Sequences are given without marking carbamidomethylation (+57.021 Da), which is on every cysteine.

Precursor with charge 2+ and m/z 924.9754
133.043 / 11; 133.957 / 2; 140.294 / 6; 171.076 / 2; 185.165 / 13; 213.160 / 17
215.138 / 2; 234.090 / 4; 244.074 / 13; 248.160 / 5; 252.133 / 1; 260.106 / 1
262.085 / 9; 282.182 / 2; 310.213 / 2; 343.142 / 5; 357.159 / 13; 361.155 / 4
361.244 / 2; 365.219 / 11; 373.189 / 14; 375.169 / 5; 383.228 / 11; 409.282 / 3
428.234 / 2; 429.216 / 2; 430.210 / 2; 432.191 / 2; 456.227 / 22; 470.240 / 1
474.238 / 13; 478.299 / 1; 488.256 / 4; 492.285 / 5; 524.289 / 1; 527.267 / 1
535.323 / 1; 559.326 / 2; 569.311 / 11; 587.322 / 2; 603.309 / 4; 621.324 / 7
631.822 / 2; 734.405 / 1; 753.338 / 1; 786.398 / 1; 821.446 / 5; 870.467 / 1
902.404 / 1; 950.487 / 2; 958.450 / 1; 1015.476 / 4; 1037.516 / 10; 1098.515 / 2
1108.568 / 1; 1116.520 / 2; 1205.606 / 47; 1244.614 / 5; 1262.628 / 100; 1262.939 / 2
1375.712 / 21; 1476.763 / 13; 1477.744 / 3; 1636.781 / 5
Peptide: IVCTIGPASESIEMLTK
Match confidence: 99%
PTMs: only the fixed ones | Calculated mass: 1847.9373 Da | Precursor error: -0.6 ppm | Bonds covered: 13 of 16 | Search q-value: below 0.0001 | From protein: Pyruvate kinase (pyk, P80885) | Location: 6-22 | Protein's organism: Bacillus subtilis | Neutral mass: 1847.936 Da | Order not fixed by the main ion series: I1-V2, P7-A8, T16-K17
Interpreted peaks: {"C(cam) immonium": 133.043, "a2": 185.165, "b2": 213.160, "internal TI": 215.138, "internal CT-CO": 234.090, "internal CT-H2O": 244.074, "y2": 248.160, "internal VC": 260.106, "internal CT": 262.085, "internal VCT-H2O": 343.142, "internal CTI-H2O": 357.159, "internal VCT": 361.155, "y3": 361.244, "b3": 373.189, "internal CTI": 375.169, "internal CTIG": 432.191, "b4-H2O": 456.227, "b4": 474.238, "y4": 492.285, "a5": 559.326, "b5-H2O": 569.311, "b5": 587.322, "y11 2+": 603.309, "y5": 621.324, "y12 2+": 631.822, "y6": 734.405, "y7": 821.446, "y8": 950.487, "y9": 1037.516, "y11": 1205.606, "y12-H2O": 1244.614, "y12": 1262.628, "y13": 1375.712, "y14": 1476.763, "y15": 1636.781}

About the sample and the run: Species in the dataset: Escherichia coli and Bacillus subtilis subsp. subtilis 6051-HGW. Enzymatic digestion was performed using trypsin. Instrument: Q Exactive Plus (fragmentation by HCD).